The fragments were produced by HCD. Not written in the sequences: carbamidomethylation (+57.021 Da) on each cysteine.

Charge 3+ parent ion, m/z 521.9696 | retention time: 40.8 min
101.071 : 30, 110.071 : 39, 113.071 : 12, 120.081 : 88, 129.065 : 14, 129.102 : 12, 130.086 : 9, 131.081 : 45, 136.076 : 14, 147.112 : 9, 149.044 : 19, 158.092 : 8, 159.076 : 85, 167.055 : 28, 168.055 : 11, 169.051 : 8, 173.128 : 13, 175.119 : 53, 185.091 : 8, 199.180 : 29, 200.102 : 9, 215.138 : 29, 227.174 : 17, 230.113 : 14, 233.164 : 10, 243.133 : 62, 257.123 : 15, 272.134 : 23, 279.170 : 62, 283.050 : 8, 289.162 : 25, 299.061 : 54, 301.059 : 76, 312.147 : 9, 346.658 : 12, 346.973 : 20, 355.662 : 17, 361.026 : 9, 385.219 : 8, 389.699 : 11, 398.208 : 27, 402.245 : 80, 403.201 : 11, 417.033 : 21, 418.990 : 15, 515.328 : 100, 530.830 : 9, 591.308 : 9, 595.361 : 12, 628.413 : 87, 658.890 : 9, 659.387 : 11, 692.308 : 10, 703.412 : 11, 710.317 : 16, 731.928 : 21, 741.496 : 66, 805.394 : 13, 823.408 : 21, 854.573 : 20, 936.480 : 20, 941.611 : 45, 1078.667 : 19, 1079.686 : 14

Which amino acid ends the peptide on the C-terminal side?
Arginine (R).

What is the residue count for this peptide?
A total of 14 residues.

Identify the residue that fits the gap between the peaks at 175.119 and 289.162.
That is a gap of 114.043, so it matches asparagine (N) (residue mass 114.043).

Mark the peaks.
* 175.119 = y1+
* 289.162 = y2+
* 402.245 = y3+
* 515.328 = y4+
* 628.413 = y5+
* 741.496 = y6+
* 854.573 = y7+
* 941.611 = y8+
* 1078.667 = y9+
* 703.412 = y12++
* 731.928 = y13++
* 159.076 = b2+
* 230.113 = b3+
* 312.147 = b6++
* 710.317 = b7+
* 355.662 = b7++
* 823.408 = b8+
* 936.480 = b9+
* 158.092 = y1-NH3+
* 272.134 = y2-NH3+
* 385.219 = y3-NH3+
* 530.830 = y9-H2O++
* 595.361 = y10-NH3++
* 658.890 = y11-H2O++
* 659.387 = y11-NH3++
* 692.308 = b7-H2O+
* 346.658 = b7-H2O++
* 805.394 = b8-H2O+
* 403.201 = b8-H2O++
* 131.081 = a2+
* 129.065 = int. GA
* 199.180 = int. IL-CO
* 200.102 = int. AQ
* 227.174 = int. IL
* 257.123 = int. QQ
* 101.071 = imm Q
* 110.071 = imm H

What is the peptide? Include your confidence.
TGAQQHSILLLLNR
Confidence: very strong, 99%